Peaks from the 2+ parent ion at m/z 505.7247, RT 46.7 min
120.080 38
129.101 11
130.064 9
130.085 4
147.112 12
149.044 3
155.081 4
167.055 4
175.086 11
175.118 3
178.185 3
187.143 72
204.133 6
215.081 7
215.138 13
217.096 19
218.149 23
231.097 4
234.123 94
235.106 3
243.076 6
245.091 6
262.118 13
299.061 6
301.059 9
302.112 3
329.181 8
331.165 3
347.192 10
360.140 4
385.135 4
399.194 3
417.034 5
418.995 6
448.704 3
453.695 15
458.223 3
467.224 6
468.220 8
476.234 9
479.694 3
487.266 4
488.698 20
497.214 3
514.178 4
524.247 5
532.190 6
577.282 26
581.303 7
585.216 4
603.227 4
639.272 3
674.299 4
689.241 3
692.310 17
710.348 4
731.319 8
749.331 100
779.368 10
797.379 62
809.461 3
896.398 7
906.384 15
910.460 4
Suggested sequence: NFGDTEEAK
Confidence: very high, 99%
Modifications: none; Calculated monoisotopic mass: 1009.4353 Da; Cleavages seen: 8 of 8; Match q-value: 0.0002; Protein: Alpha-1-antitrypsin (SERPINA1, P01009); Protein positions: 170-178; Precursor neutral mass: 1009.435 Da; Specificity: one end was not made by the enzyme; Order not shown by the fragments: none
Labelled peaks: {"120.08": "F immonium", "129.10": "y1-18", "130.09": "y1-17", "147.11": "y1", "218.15": "y2", "231.10": "int TE", "234.12": "a2", "245.09": "b2-17", "262.12": "b2", "302.11": "b3-17", "329.18": "y3-18", "347.19": "y3", "360.14": "int TEE", "448.70": "y8(2+)", "458.22": "y4-18", "476.23": "y4", "497.21": "precursor-17(2+)", "577.28": "y5", "674.30": "y6-18", "692.31": "y6", "731.32": "y7-18", "749.33": "y7", "896.40": "y8"}

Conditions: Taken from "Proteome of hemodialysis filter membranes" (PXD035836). Organism(s): Homo sapiens. Recorded for this sample: material: hemodialysis membrane eluate; clinical group: end stage renal disease; treatment: hemodialysis; extract: chaotropic buffer elution; method: Orbitrap Fusion Lumos. enzyme=trypsin. Fragmentation | HCD.